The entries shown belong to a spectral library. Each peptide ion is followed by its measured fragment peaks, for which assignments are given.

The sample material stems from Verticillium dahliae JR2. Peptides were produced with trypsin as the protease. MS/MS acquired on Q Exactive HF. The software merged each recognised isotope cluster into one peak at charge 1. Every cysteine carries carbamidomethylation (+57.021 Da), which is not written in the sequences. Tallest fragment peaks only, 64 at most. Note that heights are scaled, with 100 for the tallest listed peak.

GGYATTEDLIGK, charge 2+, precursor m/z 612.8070
peak_mz: 989.544 | rel_int: 4
peak_mz: 948.515 | rel_int: 3
peak_mz: 947.498 | rel_int: 12 | id: y9+
peak_mz: 929.488 | rel_int: 3 | id: y9-H2O+
peak_mz: 909.478 | rel_int: 3
peak_mz: 876.468 | rel_int: 23 | id: y8+
peak_mz: 838.440 | rel_int: 4
peak_mz: 775.418 | rel_int: 16 | id: y7+
peak_mz: 767.402 | rel_int: 4
peak_mz: 738.366 | rel_int: 4
peak_mz: 674.367 | rel_int: 5 | id: y6+
peak_mz: 560.259 | rel_int: 5
peak_mz: 545.331 | rel_int: 4 | id: y5+
peak_mz: 542.245 | rel_int: 4
peak_mz: 532.263 | rel_int: 3
peak_mz: 512.302 | rel_int: 5
peak_mz: 491.258 | rel_int: 4
peak_mz: 488.629 | rel_int: 2
peak_mz: 465.250 | rel_int: 3 | id: y9-H2O++
peak_mz: 447.170 | rel_int: 4 | id: TTED internal
peak_mz: 430.303 | rel_int: 3 | id: y4+
peak_mz: 358.163 | rel_int: 3 | id: EDL internal
peak_mz: 357.068 | rel_int: 17
peak_mz: 355.070 | rel_int: 10
peak_mz: 341.609 | rel_int: 2
peak_mz: 321.156 | rel_int: 3
peak_mz: 317.218 | rel_int: 11 | id: y3+
peak_mz: 316.112 | rel_int: 3
peak_mz: 299.061 | rel_int: 4
peak_mz: 284.197 | rel_int: 10 | id: LIG internal
peak_mz: 280.458 | rel_int: 2
peak_mz: 278.114 | rel_int: 22 | id: b3+
peak_mz: 235.109 | rel_int: 3 | id: YA internal
peak_mz: 230.114 | rel_int: 14
peak_mz: 222.838 | rel_int: 4
peak_mz: 207.113 | rel_int: 18 | id: YA-CO internal
peak_mz: 204.134 | rel_int: 17 | id: y2+
peak_mz: 187.072 | rel_int: 3
peak_mz: 175.119 | rel_int: 3
peak_mz: 173.092 | rel_int: 3 | id: AT internal
peak_mz: 159.076 | rel_int: 10
peak_mz: 147.113 | rel_int: 4 | id: y1+
peak_mz: 136.076 | rel_int: 100 | id: immonium Y
peak_mz: 136.065 | rel_int: 4
peak_mz: 129.103 | rel_int: 9 | id: y1-H2O+
peak_mz: 97.949 | rel_int: 2
peak_mz: 86.097 | rel_int: 10 | id: immonium L/I
Match confidence: 0.99

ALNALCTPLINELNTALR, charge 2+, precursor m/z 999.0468
peak_mz: 1698.914 | rel_int: 2 | id: y15+
peak_mz: 1629.867 | rel_int: 1
peak_mz: 1628.908 | rel_int: 7
peak_mz: 1627.882 | rel_int: 10 | id: y14+
peak_mz: 1514.803 | rel_int: 34 | id: y13+
peak_mz: 1498.784 | rel_int: 1
peak_mz: 1497.733 | rel_int: 3
peak_mz: 1405.765 | rel_int: 6 | id: b13-H2O+
peak_mz: 1354.765 | rel_int: 39 | id: y12+
peak_mz: 1330.982 | rel_int: 2
peak_mz: 1310.732 | rel_int: 3
peak_mz: 1255.706 | rel_int: 9
peak_mz: 1253.722 | rel_int: 100 | id: y11+
peak_mz: 1238.666 | rel_int: 1
peak_mz: 1237.682 | rel_int: 1
peak_mz: 1236.714 | rel_int: 1
peak_mz: 1156.664 | rel_int: 2 | id: y10+
peak_mz: 1043.581 | rel_int: 8 | id: y9+
peak_mz: 930.501 | rel_int: 22 | id: y8+
peak_mz: 816.455 | rel_int: 2 | id: y7+
peak_mz: 748.389 | rel_int: 1
peak_mz: 699.342 | rel_int: 1
peak_mz: 687.415 | rel_int: 5 | id: y6+
peak_mz: 626.295 | rel_int: 1 | id: b6-NH3+
peak_mz: 606.300 | rel_int: 1
peak_mz: 574.330 | rel_int: 1 | id: y5+
peak_mz: 557.304 | rel_int: 1 | id: y5-NH3+
peak_mz: 540.274 | rel_int: 2
peak_mz: 483.291 | rel_int: 4 | id: b5+
peak_mz: 455.298 | rel_int: 4 | id: a5+
peak_mz: 438.271 | rel_int: 8 | id: PLIN internal
peak_mz: 370.209 | rel_int: 26 | id: b4+
peak_mz: 367.232 | rel_int: 4
peak_mz: 359.237 | rel_int: 1 | id: y3+
peak_mz: 353.181 | rel_int: 1 | id: b4-NH3+
peak_mz: 342.213 | rel_int: 4 | id: y3-NH3+
peak_mz: 327.165 | rel_int: 2
peak_mz: 325.188 | rel_int: 2
peak_mz: 299.172 | rel_int: 27 | id: b3+
peak_mz: 271.174 | rel_int: 2 | id: a3+
peak_mz: 257.126 | rel_int: 2
peak_mz: 253.190 | rel_int: 1
peak_mz: 228.133 | rel_int: 1 | id: LN internal
peak_mz: 211.144 | rel_int: 1 | id: PL internal
peak_mz: 186.088 | rel_int: 4 | id: NA internal
peak_mz: 185.129 | rel_int: 7 | id: b2+
peak_mz: 183.150 | rel_int: 2 | id: PL-CO internal
peak_mz: 175.119 | rel_int: 4 | id: y1+
peak_mz: 158.092 | rel_int: 1 | id: y1-NH3+
peak_mz: 157.133 | rel_int: 4 | id: a2+
Match confidence: 0.99

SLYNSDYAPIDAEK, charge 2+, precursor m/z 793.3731
peak_mz: 1385.611 | rel_int: 9 | id: y12+
peak_mz: 1368.581 | rel_int: 4 | id: y12-NH3+
peak_mz: 1337.434 | rel_int: 3
peak_mz: 1222.556 | rel_int: 31 | id: y11+
peak_mz: 1206.512 | rel_int: 2
peak_mz: 1205.530 | rel_int: 5 | id: y11-NH3+
peak_mz: 1204.543 | rel_int: 2 | id: y11-H2O+
peak_mz: 1108.513 | rel_int: 36 | id: y10+
peak_mz: 1090.494 | rel_int: 1 | id: y10-H2O+
peak_mz: 1021.477 | rel_int: 23 | id: y9+
peak_mz: 907.450 | rel_int: 6
peak_mz: 906.460 | rel_int: 21 | id: y8+
peak_mz: 801.838 | rel_int: 1
peak_mz: 743.395 | rel_int: 35 | id: y7+
peak_mz: 725.393 | rel_int: 2 | id: y7-H2O+
peak_mz: 672.357 | rel_int: 100 | id: y6+
peak_mz: 654.353 | rel_int: 5 | id: y6-H2O+
peak_mz: 645.250 | rel_int: 2
peak_mz: 628.329 | rel_int: 1
peak_mz: 602.773 | rel_int: 2 | id: y11-H2O++
peak_mz: 575.298 | rel_int: 1 | id: y5+
peak_mz: 565.268 | rel_int: 1 | id: b5+
peak_mz: 551.209 | rel_int: 2
peak_mz: 534.188 | rel_int: 2
peak_mz: 526.250 | rel_int: 8 | id: PIDAE internal
peak_mz: 498.251 | rel_int: 1
peak_mz: 480.171 | rel_int: 6 | id: YNSD internal
peak_mz: 479.088 | rel_int: 1
peak_mz: 468.246 | rel_int: 3
peak_mz: 463.151 | rel_int: 8
peak_mz: 462.222 | rel_int: 18 | id: y4+
peak_mz: 433.208 | rel_int: 3
peak_mz: 397.209 | rel_int: 9 | id: APID internal
peak_mz: 365.145 | rel_int: 2 | id: YNS internal
peak_mz: 364.187 | rel_int: 7 | id: b3+
peak_mz: 348.121 | rel_int: 3
peak_mz: 347.192 | rel_int: 10 | id: y3+
peak_mz: 346.175 | rel_int: 1 | id: b3-H2O+
peak_mz: 326.172 | rel_int: 12 | id: PID internal
peak_mz: 319.164 | rel_int: 3
peak_mz: 317.110 | rel_int: 5 | id: NSD internal
peak_mz: 316.116 | rel_int: 1 | id: DAE internal
peak_mz: 278.114 | rel_int: 19 | id: YN internal
peak_mz: 276.156 | rel_int: 2 | id: y2+
peak_mz: 261.087 | rel_int: 6
peak_mz: 258.144 | rel_int: 1 | id: y2-H2O+
peak_mz: 250.118 | rel_int: 5 | id: YN-CO internal
peak_mz: 249.160 | rel_int: 2
peak_mz: 247.897 | rel_int: 1
peak_mz: 233.094 | rel_int: 8
peak_mz: 202.083 | rel_int: 5 | id: NS internal
peak_mz: 201.124 | rel_int: 20 | id: b2+
peak_mz: 199.181 | rel_int: 1
peak_mz: 187.072 | rel_int: 2 | id: DA internal
peak_mz: 183.148 | rel_int: 2
peak_mz: 173.129 | rel_int: 48 | id: a2+
peak_mz: 147.114 | rel_int: 2 | id: y1+
peak_mz: 146.541 | rel_int: 1
peak_mz: 136.076 | rel_int: 68 | id: immonium Y
peak_mz: 130.086 | rel_int: 1 | id: y1-NH3+
peak_mz: 129.103 | rel_int: 2 | id: y1-H2O+
peak_mz: 128.107 | rel_int: 1
peak_mz: 119.050 | rel_int: 2
peak_mz: 111.491 | rel_int: 1
Match confidence: 0.99